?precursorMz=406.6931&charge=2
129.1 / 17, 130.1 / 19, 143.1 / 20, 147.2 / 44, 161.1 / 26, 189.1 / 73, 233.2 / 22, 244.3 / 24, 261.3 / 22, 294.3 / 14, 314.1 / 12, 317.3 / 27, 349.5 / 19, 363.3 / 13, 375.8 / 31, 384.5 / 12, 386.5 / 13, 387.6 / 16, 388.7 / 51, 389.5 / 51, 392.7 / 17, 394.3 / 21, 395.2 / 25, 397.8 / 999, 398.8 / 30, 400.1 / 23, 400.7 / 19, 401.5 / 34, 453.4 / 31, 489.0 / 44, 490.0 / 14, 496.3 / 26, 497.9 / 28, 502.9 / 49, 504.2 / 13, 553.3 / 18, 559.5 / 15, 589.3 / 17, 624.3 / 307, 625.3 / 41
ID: STGASFDK (95%)
Mods: none
Chemical formula: C34H53N9O14
Mass error: +0.6 ppm
Explained intensity: 67%
Observed mass: 811.372 Da
Order not fixed by the main ion series: S1-T2, G3-A4, S5-D7
Peak annotations: 147.2: y1; 161.1: a2; 189.1: b2; 317.3: b4; 397.8: p-H2O^2; 496.3: y4; 624.3: y6; 625.3: y6 M+1

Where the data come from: The origin of the sample is Magallana gigas. The sample: material: gill mitochondria; extract: phosphoprotein-enriched mitochondrial proteins. Peptides were produced with trypsin as the protease. Which fragmentation method? CID. The fragment scans are low resolution (about ±0.5 m/z).